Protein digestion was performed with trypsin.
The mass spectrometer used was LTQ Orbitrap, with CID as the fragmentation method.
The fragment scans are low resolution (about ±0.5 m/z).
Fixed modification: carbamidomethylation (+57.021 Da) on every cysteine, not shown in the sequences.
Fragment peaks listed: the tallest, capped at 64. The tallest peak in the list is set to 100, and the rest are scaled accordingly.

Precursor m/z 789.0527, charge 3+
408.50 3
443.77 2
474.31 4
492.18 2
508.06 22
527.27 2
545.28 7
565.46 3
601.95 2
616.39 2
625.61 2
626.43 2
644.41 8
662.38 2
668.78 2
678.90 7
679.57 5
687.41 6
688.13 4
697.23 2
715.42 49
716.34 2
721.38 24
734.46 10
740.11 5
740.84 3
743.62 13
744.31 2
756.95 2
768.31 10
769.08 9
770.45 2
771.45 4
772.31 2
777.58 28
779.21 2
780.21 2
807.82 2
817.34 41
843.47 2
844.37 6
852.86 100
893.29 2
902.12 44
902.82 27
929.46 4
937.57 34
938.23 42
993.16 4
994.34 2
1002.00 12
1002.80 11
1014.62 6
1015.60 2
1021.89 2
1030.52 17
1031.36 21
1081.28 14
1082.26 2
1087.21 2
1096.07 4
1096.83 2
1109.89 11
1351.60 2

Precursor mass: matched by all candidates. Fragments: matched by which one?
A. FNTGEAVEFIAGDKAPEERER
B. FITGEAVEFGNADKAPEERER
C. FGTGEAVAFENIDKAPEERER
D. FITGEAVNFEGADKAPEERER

C

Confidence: secure, 99%
Fragment assignments: 852.86 y14(2+), 902.12 y15(2+), 817.34 y13(2+), 937.57 y16(2+), 721.38 y19(3+), 508.06 y8(2+), 1031.36 b19(2+), 1030.52 y18(2+), 1081.28 y19(2+), 743.62 y12(2+), 1002.00 y17(2+), 1109.89 y20(2+), 644.41 b7-H2O, 678.90 y11(2+), 1014.62 y8, 1096.07 b20(2+), 474.31 b5-H2O, 565.46 y9(2+), 662.38 b7, 443.77 y7(2+), 1351.60 b13, 1015.60 y8+i, 492.18 b5